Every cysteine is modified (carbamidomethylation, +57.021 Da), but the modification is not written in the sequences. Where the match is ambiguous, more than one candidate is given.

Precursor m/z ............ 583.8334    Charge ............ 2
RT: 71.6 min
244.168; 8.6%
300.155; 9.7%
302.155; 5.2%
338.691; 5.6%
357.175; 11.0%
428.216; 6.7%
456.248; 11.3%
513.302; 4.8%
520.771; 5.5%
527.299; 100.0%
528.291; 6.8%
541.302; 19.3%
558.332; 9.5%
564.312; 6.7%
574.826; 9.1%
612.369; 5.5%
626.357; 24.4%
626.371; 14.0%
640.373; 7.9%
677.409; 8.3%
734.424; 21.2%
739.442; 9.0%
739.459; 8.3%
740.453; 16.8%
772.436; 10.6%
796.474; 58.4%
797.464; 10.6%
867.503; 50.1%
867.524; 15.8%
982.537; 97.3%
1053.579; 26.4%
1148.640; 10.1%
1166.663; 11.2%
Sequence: LADAGLVPWPK - secure
Formula: C56H87N13O14
Monoisotopic mass: 1165.6495 Da
Error: +2.3 ppm
Matched intensity: 69%
Bond coverage: 8 of 10
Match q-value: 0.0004
Residues the ladder does not order: P8-W9, P10-K11
Labelled peaks:
- 244.168: y(2)
- 527.299: y(4)
- 626.371: y(5)
- 739.442: y(6)
- 796.474: y(7)
- 867.503: y(8)
- 982.537: y(9)
- 1053.579: y(10)
- 300.155: b(3)
- 428.216: b(5)
- 541.302: b(6)
- 640.373: b(7)
- 513.302: a(6)
- 574.826: precursor-H2O 2+
- 1166.663: precursor

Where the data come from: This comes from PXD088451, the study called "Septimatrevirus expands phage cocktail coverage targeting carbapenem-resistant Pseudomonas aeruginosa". Proteins were digested with trypsin. Which instrument? timsTOF HT.